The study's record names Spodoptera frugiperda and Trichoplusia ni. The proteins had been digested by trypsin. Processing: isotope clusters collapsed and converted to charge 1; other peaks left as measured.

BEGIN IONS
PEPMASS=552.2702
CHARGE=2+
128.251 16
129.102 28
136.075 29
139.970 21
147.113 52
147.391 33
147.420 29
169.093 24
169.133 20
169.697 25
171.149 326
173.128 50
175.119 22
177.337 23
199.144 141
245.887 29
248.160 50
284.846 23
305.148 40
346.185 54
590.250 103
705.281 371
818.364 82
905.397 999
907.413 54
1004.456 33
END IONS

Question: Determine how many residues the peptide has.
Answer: 10 residues.

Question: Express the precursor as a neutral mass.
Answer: Subtract 1.00728 from the m/z and multiply the result by 2: 1102.526 Da.

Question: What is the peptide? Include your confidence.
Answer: VVSLDEDNGR
Estimated confidence: 99%
Could also be: none in contention

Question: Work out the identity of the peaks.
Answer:
mz,ion
171.149,a2
175.119,y1
199.144,b2
346.185,y3
590.250,y5
705.281,y6
818.364,y7
905.397,y8
1004.456,y9

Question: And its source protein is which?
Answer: SFRICE_009823 (SFRICE_009823, A0A2H1W5J5, Spodoptera frugiperda), residues 230 to 239; it is shared, with other genes numbering 2.